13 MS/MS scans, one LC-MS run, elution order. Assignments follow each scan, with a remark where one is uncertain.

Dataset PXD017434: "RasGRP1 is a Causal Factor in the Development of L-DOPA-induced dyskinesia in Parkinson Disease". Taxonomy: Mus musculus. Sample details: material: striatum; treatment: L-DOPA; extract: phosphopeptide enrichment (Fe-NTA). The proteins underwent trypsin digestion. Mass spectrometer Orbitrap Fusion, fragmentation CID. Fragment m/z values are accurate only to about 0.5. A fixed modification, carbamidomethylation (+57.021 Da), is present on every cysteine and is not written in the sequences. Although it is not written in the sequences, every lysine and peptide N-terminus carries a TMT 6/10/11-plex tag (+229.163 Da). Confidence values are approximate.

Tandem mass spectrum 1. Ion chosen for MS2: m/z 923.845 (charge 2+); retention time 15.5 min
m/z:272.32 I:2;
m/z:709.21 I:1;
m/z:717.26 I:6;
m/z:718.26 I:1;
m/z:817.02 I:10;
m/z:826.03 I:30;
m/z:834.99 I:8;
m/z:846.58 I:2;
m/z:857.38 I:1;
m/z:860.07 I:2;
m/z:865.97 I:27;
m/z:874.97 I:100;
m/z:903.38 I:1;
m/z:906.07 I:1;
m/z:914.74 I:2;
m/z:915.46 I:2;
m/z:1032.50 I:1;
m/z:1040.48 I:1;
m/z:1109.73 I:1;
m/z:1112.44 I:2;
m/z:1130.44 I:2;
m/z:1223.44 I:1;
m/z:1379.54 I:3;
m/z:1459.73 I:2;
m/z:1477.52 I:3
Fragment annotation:
| m/z | ion |
|---|---|
| 272.32 | y2 +PR |
| 717.26 | b4 |
| 1040.48 | b7 +EGH |
| 709.21 | y6-H3PO4 |
| 1032.50 | y9-H3PO4 |
| 1112.44 | y9-H2O |
| 1223.44 | b9-H3PO4 |
| 1477.52 | b11-H3PO4 |
| 874.97 | prec-H3PO4 2+ |
| 914.74 | prec-H2O 2+ |
| 718.26 | b4 M+1 |
Potential peptides:
- NEEDEGHS[Phospho]NSS[Phospho]PR (prob. 70%)
- NEEDEGHSNS[Phospho]S[Phospho]PR (prob. 15%)
- NEEDEGHS[Phospho]NS[Phospho]SPR (prob. 10%)
Localization is not certain.

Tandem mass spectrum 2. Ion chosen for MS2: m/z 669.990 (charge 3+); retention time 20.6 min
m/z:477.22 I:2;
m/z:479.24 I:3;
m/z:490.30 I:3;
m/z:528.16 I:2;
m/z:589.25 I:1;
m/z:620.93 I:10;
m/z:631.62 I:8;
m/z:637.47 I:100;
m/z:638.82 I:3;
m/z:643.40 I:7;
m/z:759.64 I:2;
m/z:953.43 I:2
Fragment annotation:
| m/z | ion |
|---|---|
| 490.30 | y3 +GGK |
| 953.43 | y7 |
| 589.25 | b3 +TEE |
| 479.24 | b6-H3PO4 2+ |
| 637.47 | prec-H3PO4 3+ |
Potential peptides:
- TEEERT[Phospho]PNHDGGK (prob. 85%)
PTMs: phosphorylation on T6
Intensity explained: 76%
Order taken from the database: T1-E3, E4-T6, P7-D10, G11-K13

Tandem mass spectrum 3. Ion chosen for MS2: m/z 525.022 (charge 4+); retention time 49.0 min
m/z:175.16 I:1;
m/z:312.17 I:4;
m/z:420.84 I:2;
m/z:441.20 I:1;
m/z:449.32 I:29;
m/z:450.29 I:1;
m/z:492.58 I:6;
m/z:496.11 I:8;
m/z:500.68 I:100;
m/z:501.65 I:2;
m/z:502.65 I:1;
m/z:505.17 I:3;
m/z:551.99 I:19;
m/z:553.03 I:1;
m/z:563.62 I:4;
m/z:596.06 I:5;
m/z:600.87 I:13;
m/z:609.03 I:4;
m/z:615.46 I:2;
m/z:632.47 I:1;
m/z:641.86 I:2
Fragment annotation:
| m/z | ion |
|---|---|
| 312.17 | y2 +HR |
| 449.32 | y7 2+ |
| 600.87 | b6 2+ |
| 641.86 | b12 3+ |
| 420.84 | b4-H3PO4 2+ |
| 551.99 | b6-H3PO4 2+ |
| 563.62 | b11-H3PO4 3+ |
| 500.68 | prec-H3PO4 4+ |
Potential peptides:
- KALS[Phospho]FDNRGEEHR (prob. 90%)
PTMs: phosphorylation on S4
Intensity explained: 83%
Order taken from the database: K1-D6, N7-E11

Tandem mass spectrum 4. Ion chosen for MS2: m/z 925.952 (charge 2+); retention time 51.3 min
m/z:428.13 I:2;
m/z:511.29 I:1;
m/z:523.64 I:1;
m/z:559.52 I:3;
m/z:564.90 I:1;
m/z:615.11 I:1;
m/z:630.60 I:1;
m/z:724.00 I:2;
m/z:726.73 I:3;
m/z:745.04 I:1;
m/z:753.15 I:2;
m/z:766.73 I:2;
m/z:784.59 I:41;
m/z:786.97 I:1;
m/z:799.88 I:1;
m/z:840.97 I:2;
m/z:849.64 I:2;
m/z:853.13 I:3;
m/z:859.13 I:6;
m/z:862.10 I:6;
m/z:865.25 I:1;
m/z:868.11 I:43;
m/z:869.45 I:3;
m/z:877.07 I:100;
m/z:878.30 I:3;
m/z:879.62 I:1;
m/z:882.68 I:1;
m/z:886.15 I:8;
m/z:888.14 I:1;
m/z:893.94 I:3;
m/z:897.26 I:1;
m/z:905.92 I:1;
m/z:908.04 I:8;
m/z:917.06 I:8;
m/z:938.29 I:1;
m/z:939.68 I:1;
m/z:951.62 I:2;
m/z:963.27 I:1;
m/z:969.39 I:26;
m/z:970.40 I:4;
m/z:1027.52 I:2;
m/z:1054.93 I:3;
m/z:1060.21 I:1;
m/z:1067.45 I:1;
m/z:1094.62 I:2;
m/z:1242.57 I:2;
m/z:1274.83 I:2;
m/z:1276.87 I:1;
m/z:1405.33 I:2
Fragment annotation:
| m/z | ion |
|---|---|
| 559.52 | y5 |
| 784.59 | y8 +PGA |
| 726.73 | b5 |
| 766.73 | y8-H2O |
| 969.39 | b8-H3PO4 |
| 877.07 | prec-H3PO4 2+ |
| 917.06 | prec-H2O 2+ |
| 970.40 | b8-H3PO4 M+1 |
Potential peptides:
- GSHSQSSS[Phospho]PGALTLGR (prob. 85%)
PTMs: phosphorylation on S8
Intensity explained: 59%
Order taken from the database: G1-Q5, S6-S8, P9-A11, L12-R16

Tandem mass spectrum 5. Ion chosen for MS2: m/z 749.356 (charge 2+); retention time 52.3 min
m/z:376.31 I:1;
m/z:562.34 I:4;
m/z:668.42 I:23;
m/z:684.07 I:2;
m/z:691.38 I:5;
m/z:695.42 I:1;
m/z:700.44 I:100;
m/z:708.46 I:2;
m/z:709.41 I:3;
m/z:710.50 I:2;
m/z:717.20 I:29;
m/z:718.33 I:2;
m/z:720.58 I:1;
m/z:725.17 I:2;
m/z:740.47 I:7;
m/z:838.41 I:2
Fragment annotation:
| m/z | ion |
|---|---|
| 376.31 | y1 +K |
| 562.34 | y3 +GE |
| 838.41 | b6-H3PO4 |
| 700.44 | prec-H3PO4 2+ |
| 740.47 | prec-H2O 2+ |
Potential peptides:
- M[Oxidation]ASAYS[Phospho]GEK (prob. 45%)
- M[Oxidation]AS[Phospho]AYSGEK (prob. 40%)
Localization is not certain.

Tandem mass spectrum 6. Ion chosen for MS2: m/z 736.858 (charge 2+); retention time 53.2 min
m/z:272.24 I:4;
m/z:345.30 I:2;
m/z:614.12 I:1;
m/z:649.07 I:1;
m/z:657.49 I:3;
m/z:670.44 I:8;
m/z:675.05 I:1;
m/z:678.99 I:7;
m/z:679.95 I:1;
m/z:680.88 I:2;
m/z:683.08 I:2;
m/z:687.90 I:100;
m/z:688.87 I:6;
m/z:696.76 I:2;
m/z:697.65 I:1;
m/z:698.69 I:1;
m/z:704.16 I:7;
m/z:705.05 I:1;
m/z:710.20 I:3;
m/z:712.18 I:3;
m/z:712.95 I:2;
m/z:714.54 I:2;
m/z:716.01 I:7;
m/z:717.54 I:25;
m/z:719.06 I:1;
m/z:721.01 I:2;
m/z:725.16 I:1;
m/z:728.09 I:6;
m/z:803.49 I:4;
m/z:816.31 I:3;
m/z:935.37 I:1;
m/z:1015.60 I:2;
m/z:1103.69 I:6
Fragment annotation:
| m/z | ion |
|---|---|
| 272.24 | y2 +PR |
| 803.49 | y7 |
| 345.30 | b1 +D |
| 670.44 | b4 +LPD |
| 1103.69 | b9-H3PO4 |
| 687.90 | prec-H3PO4 2+ |
| 728.09 | prec-H2O 2+ |
Potential peptides:
- DLPDGHAVS[Phospho]PR (prob. 99%)
PTMs: phosphorylation on S9
Intensity explained: 59%
Order taken from the database: L2-D4, G5-S9, P10-R11

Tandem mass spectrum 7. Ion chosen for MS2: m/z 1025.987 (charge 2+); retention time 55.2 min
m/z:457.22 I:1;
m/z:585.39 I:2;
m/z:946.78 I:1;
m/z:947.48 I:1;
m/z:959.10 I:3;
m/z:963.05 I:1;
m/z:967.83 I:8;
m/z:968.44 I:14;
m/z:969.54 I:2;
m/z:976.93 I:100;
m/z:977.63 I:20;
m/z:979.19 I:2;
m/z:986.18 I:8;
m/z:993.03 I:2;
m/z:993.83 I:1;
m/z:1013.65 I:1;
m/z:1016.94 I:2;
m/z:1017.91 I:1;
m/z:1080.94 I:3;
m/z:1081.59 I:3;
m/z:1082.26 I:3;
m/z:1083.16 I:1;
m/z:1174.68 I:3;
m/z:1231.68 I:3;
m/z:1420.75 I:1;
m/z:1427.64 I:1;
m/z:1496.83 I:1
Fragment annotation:
| m/z | ion |
|---|---|
| 1174.68 | y11 |
| 1231.68 | y12 +G |
| 457.22 | b3-H3PO4 |
| 585.39 | b4-H3PO4 |
| 976.93 | prec-H3PO4 2+ |
| 1016.94 | prec-H2O 2+ |
Potential peptides:
- TGS[Phospho]QHGPQNAAAATFQR (prob. 70%)
- T[Phospho]GSQHGPQNAAAATFQR (prob. 15%)
Localization is not certain.

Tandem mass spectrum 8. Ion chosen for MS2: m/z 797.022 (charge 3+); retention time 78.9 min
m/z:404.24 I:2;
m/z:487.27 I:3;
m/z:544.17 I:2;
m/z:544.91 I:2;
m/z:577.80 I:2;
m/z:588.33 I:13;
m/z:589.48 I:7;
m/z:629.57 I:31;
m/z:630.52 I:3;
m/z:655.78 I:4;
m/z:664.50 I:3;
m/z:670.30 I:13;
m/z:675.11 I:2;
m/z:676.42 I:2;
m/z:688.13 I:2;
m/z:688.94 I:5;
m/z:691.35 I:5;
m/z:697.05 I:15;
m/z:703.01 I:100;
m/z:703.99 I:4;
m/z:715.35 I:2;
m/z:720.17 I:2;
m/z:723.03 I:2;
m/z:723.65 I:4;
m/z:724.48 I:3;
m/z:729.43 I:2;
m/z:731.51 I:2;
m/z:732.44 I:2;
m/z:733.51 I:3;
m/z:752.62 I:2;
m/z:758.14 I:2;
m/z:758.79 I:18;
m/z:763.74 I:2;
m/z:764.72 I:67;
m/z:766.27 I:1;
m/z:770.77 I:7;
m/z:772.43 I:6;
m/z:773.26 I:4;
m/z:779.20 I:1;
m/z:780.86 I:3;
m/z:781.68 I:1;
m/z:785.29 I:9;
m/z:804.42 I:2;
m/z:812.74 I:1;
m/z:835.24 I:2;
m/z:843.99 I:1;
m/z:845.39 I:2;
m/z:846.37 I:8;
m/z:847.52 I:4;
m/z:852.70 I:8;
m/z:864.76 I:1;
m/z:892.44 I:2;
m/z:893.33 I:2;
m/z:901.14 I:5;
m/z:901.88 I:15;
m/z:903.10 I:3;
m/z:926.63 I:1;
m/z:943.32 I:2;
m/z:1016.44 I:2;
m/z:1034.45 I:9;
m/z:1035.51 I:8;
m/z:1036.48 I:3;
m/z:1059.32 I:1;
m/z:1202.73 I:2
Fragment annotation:
| m/z | ion |
|---|---|
| 487.27 | y4 |
| 588.33 | y5 +T |
| 703.01 | y6 +D |
| 1034.45 | y9 +PSF |
| 772.43 | y13 2+ |
| 731.51 | b5 |
| 846.37 | b6 +D |
| 1016.44 | y9-H2O |
| 780.86 | y14-H3PO4 2+ |
| 629.57 | b10-H3PO4 2+ |
| 852.70 | b14-H3PO4 2+ |
| 901.88 | b14 2+ or y16-H3PO4 2+ |
| 764.72 | prec-H3PO4 3+ |
| 589.48 | y5 M+1 |
| 703.99 | y6 M+1 |
| 847.52 | b6 M+1 |
Potential peptides:
- DSGLEDGRES[Phospho]PSFDTPSQR (prob. 98%)
PTMs: phosphorylation on S10
Intensity explained: 63%
Order taken from the database: D1-E5, G7-S10, P11-F13, P16-R19

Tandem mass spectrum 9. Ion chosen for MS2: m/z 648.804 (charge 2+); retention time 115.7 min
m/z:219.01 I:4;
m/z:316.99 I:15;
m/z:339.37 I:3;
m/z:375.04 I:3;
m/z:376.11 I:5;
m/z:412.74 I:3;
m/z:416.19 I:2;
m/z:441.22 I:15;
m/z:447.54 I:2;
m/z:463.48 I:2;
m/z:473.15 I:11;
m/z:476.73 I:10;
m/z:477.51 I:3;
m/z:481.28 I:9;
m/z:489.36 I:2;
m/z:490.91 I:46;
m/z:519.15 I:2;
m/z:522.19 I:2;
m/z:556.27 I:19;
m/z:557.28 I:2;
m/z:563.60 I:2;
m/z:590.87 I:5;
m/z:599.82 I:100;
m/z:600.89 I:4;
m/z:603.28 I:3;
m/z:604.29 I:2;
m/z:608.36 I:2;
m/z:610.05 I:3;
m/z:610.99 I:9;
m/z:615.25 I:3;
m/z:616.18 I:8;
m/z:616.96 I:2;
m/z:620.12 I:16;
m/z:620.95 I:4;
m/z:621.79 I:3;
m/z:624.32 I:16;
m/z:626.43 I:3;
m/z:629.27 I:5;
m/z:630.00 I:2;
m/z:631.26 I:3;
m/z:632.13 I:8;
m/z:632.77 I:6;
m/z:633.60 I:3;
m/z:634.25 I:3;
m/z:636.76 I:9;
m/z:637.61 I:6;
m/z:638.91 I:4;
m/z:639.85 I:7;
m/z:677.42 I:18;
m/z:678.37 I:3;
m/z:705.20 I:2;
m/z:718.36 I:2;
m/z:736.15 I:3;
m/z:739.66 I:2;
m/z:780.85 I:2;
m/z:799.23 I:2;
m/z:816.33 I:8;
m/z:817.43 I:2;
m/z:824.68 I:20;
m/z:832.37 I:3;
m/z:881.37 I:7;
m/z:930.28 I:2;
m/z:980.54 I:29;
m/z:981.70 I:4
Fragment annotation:
| m/z | ion |
|---|---|
| 316.99 | y2 +MS[Phospho] |
| 416.19 | y3 +V |
| 473.15 | y4 +G |
| 620.12 | y5 +F |
| 816.33 | y7 +PV |
| 930.28 | y8 +N |
| 481.28 | b2 +HN |
| 677.42 | b4 +PV |
| 441.22 | b6 2+ +FG |
| 980.54 | b7 +V |
| 490.91 | b7 2+ |
| 556.27 | b8 2+ +M |
| 219.01 | y2-H3PO4 |
| 522.19 | y5-H3PO4 |
| 718.36 | y7-H3PO4 |
| 832.37 | y8-H3PO4 |
| 599.82 | prec-H3PO4 2+ |
| 639.85 | prec-H2O 2+ |
| 620.95 | y5 M+1 |
| 678.37 | b4 M+1 |
| 817.43 | y7 M+1 |
| 981.70 | b7 M+1 |
Potential peptides:
- HNPVFGVMS[Phospho] (prob. 99%)
PTMs: phosphorylation on S9
Intensity explained: 63%
Order taken from the database: P3-V4

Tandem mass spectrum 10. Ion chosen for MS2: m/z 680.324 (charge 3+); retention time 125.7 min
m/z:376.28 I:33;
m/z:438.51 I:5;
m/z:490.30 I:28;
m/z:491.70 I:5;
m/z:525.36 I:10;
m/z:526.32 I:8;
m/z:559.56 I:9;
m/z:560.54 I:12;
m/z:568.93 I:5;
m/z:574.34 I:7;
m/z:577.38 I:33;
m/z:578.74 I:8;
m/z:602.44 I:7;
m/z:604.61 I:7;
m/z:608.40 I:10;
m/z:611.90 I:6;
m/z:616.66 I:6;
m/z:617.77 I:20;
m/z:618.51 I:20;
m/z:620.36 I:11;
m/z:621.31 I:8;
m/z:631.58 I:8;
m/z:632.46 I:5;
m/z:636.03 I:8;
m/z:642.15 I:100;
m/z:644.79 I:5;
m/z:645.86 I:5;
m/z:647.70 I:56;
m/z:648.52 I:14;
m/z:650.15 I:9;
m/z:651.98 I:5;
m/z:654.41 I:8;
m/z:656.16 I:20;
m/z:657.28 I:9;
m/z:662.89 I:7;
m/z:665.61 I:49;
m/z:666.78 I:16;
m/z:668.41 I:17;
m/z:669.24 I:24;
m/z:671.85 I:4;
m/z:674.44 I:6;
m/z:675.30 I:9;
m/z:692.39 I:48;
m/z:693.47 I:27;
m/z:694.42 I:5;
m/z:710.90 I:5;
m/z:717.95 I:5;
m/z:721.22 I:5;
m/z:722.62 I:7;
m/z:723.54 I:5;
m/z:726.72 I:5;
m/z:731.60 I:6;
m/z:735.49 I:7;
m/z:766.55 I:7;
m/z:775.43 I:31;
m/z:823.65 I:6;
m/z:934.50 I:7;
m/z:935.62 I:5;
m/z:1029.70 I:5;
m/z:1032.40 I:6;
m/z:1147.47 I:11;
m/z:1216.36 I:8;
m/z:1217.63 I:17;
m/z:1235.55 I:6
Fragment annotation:
| m/z | ion |
|---|---|
| 376.28 | y1 +K |
| 490.30 | y2 +N |
| 577.38 | y3 +S |
| 692.39 | y4 +D |
| 620.36 | b4 |
| 1032.40 | b7 +NS[Phospho]M |
| 1147.47 | b8 +D |
| 574.34 | b8 2+ |
| 617.77 | b9 2+ +S |
| 775.43 | b12 2+ +LDS |
| 675.30 | y4-NH3 |
| 602.44 | b4-H2O |
| 934.50 | b7-H3PO4 |
| 525.36 | b8-H3PO4 2+ |
| 568.93 | b9-H3PO4 2+ |
| 665.61 | b10-H2O 2+ |
| 647.70 | prec-H3PO4 3+ |
| 693.47 | y4 M+1 |
| 935.62 | b7-H3PO4 M+1 |
Potential peptides:
- GGLYNS[Phospho]MDSLDSNK (prob. 95%)
PTMs: phosphorylation on S6
Intensity explained: 46%
Order taken from the database: G1-Y4, N5-M7

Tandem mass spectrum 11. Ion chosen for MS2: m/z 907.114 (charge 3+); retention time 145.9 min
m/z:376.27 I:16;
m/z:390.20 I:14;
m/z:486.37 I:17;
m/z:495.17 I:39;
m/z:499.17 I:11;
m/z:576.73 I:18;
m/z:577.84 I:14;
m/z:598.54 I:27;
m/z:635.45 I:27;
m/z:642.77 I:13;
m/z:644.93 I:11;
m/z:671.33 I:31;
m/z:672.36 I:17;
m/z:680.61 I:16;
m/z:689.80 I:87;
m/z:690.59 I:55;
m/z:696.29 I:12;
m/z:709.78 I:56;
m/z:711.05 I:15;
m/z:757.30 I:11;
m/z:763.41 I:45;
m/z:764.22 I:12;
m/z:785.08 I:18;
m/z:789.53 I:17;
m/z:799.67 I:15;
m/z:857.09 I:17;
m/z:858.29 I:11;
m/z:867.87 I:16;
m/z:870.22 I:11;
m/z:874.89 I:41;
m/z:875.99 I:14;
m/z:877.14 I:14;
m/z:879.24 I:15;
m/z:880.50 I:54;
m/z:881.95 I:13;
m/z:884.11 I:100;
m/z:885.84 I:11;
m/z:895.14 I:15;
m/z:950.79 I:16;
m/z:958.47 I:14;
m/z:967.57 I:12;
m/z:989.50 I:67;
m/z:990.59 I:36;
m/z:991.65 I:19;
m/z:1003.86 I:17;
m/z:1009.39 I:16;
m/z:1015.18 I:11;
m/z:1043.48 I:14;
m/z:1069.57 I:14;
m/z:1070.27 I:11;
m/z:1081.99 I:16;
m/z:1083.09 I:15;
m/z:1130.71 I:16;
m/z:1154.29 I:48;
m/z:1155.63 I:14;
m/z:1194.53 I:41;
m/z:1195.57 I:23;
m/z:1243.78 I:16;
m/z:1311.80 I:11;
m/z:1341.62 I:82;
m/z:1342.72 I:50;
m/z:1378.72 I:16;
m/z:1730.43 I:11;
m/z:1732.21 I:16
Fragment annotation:
| m/z | ion |
|---|---|
| 376.27 | y1 +K |
| 635.45 | y4 +GTT |
| 989.50 | y7 +PQE |
| 1378.72 | y10 +PEY |
| 689.80 | y10 2+ |
| 763.41 | y11 2+ +F |
| 696.29 | b4 |
| 880.50 | b6 +PS |
| 1009.39 | b7 +E |
| 1194.53 | b9 +GQ |
| 1341.62 | b10 +F |
| 671.33 | b10 2+ |
| 711.05 | b11-H2O 2+ |
| 857.09 | b13-H2O 2+ |
| 874.89 | prec-H3PO4 3+ |
| 990.59 | y7 M+1 |
| 1195.57 | b9 M+1 |
| 1342.72 | b10 M+1 |
Potential peptides:
- TVS[Phospho]VPSEGQFPEYPQEGTTK (prob. 90%)
PTMs: phosphorylation on S3
Intensity explained: 43%
Order taken from the database: T1-V4, P5-S6, G8-Q9, P11-Y13, P14-E16, G17-T19

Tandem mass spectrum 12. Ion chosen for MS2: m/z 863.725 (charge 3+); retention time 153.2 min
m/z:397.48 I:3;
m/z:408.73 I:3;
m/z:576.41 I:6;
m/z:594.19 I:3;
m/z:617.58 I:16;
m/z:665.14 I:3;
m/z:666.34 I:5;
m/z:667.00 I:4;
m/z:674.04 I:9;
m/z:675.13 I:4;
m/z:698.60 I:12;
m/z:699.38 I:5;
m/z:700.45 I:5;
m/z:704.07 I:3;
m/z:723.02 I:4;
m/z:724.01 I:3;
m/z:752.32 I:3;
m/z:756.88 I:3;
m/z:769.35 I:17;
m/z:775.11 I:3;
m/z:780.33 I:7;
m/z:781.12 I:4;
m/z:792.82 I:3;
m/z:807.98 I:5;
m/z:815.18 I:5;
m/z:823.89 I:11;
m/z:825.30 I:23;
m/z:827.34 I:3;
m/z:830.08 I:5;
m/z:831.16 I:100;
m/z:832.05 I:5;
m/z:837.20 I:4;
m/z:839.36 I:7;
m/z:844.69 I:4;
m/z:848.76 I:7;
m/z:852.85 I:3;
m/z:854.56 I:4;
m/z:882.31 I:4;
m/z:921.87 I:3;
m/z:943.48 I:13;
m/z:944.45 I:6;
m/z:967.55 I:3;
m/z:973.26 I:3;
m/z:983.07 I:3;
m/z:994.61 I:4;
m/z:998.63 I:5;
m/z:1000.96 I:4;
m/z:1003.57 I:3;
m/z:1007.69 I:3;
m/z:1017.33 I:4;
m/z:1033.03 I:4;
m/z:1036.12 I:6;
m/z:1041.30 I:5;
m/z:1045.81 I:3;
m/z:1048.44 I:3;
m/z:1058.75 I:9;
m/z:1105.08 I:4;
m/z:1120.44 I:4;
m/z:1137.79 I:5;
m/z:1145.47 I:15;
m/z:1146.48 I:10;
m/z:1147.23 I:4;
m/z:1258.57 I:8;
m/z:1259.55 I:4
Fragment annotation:
| m/z | ion |
|---|---|
| 576.41 | y6 |
| 780.33 | y8 +GF |
| 943.48 | y9 +Y |
| 1058.75 | y10 +D |
| 1145.47 | y11 +S |
| 1258.57 | y12 +I |
| 698.60 | y13 2+ +H |
| 700.45 | b4 |
| 723.02 | b10 2+ |
| 823.89 | b12 2+ +SD |
| 1036.12 | b16 2+ |
| 769.35 | b5-H3PO4 |
| 967.55 | b7-H3PO4 |
| 617.58 | b9-H3PO4 2+ |
| 674.04 | b10-H3PO4 2+ |
| 775.11 | b12-H3PO4 2+ |
| 831.16 | prec-H3PO4 3+ |
| 944.45 | y9 M+1 |
| 1146.48 | y11 M+1 |
| 1259.55 | y12 M+1 |
Potential peptides:
- NDLQS[Phospho]PTEHISDYGFGGVMGR (prob. 85%)
- NDLQSPT[Phospho]EHISDYGFGGVMGR (prob. 15%)
Localization is not certain.
PTMs: phosphorylation on S5
Intensity explained: 58%
Order taken from the database: N1-Q4, S5-E8, G14-F15, G17-R21

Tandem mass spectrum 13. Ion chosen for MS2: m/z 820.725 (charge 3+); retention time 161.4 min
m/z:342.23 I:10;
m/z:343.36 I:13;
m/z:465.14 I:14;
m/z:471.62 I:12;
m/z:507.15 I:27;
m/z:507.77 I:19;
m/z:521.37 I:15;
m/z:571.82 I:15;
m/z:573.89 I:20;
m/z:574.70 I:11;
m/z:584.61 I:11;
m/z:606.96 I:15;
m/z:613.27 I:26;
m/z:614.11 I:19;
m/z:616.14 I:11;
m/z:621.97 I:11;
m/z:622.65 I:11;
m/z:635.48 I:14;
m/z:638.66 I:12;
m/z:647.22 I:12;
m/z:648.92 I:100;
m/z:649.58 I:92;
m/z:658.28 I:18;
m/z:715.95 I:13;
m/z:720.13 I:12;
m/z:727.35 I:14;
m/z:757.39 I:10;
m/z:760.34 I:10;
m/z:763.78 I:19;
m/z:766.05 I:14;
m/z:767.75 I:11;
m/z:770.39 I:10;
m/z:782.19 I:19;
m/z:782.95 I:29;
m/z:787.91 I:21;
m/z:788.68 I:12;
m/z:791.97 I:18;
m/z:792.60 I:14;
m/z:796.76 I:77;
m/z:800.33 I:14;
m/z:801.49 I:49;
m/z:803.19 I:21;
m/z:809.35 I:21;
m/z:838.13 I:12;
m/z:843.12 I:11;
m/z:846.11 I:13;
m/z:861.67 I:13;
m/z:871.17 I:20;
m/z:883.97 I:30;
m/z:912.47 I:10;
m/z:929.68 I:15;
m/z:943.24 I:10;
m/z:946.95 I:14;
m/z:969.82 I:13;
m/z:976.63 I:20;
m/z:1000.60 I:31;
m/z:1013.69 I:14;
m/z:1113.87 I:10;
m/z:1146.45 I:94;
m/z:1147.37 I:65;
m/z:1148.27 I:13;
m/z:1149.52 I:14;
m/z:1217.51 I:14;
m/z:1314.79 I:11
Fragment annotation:
| m/z | ion |
|---|---|
| 760.34 | y6 |
| 1146.45 | y10 |
| 573.89 | y10 2+ |
| 1217.51 | y11 +A |
| 658.28 | b3 +WEI |
| 622.65 | b10 2+ |
| 1314.79 | b11 +A |
| 648.92 | b11-H2O 2+ |
| 800.33 | b5 or b14 2+ |
| 1147.37 | y10 M+1 |
Potential peptides:
- WEIAAAAAETAPTSTYSS[Phospho]PAR (prob. 65%)
- WEIAAAAAETAPTSTY[Phospho]SSPAR (prob. 10%)
- WEIAAAAAETAPTSTYS[Phospho]SPAR (prob. 10%)
Localization is not certain.